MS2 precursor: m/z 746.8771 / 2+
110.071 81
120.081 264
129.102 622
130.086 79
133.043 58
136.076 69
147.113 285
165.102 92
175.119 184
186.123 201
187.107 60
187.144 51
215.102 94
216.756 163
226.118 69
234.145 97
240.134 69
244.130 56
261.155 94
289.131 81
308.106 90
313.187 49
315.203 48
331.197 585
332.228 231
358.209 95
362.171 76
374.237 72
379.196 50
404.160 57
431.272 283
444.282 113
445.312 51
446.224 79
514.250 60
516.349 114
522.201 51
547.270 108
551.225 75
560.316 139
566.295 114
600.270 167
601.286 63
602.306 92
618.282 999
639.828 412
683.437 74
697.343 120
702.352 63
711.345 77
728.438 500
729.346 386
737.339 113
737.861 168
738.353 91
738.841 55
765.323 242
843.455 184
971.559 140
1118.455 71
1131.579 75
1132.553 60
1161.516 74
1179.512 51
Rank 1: VDFC[Carbamidomethyl]KDPDAIGKK - 99%
Calculated monoisotopic mass: 1491.7392 Da
Precursor error: +0.3 ppm
Intensity explained: 37%
Bonds covered: 10 of 12
Protein match: Caspase-6 (Casp6, O08738)
Precursor neutral mass: 1491.740 Da
Ion assignments:
110.071 81 ?
120.081 264 F immonium
129.102 622 y1-H2O
130.086 79 y1-NH3
133.043 58 C(cam) immonium
136.076 69 ?
147.113 285 y1
165.102 92 ?
175.119 184 ?
186.123 201 ?
187.107 60 a2
187.144 51 ?
215.102 94 b2
216.756 163 ?
226.118 69 ?
234.145 97 ?
240.134 69 ?
244.130 56 ?
261.155 94 ?
289.131 81 ?
308.106 90 ?
313.187 49 ?
315.203 48 y3-NH3
331.197 585 ?
332.228 231 y3
358.209 95 ?
362.171 76 b3
374.237 72 ?
379.196 50 ?
404.160 57 int C[Carbamidomethyl]KD
431.272 283 ?
444.282 113 ?
445.312 51 y4
446.224 79 ?
514.250 60 ?
516.349 114 y5
522.201 51 b4
547.270 108 ?
551.225 75 int DFC[Carbamidomethyl]K
560.316 139 ?
566.295 114 y10++
600.270 167 ?
601.286 63 ?
602.306 92 ?
618.282 999 ?
639.828 412 y11++
683.437 74 ?
697.343 120 y12++
702.352 63 ?
711.345 77 ?
728.438 500 ?
729.346 386 ?
737.339 113 ?
737.861 168 ?
738.353 91 ?
738.841 55 ?
765.323 242 b6
843.455 184 y8
971.559 140 y9
1118.455 71 ?
1131.579 75 y10
1132.553 60 ?
1161.516 74 b10
1179.512 51 ?

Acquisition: Organism: Mus musculus. Conditions of this sample: strain: C57BL/6; material: jejunum enterocytes. Protease used: trypsin. Fragmentation was carried out by HCD.